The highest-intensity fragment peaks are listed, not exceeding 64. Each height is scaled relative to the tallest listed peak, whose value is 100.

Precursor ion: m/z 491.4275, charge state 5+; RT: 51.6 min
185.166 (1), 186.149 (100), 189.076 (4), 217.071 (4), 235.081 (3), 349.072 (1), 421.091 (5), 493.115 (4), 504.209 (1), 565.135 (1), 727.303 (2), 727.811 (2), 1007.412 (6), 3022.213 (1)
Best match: LGSESWQVLSAC[Carbamidomethyl]KPHDC[Carbamidomethyl]GHER [tentative]
Neutral mass: 2452.101 Da
Peak assignments: 1007.41: y8, 504.21: y8^2+, 727.30: y12^2+, 727.81: y12^2+ isotope

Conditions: The peptides come from proteins digested with trypsin.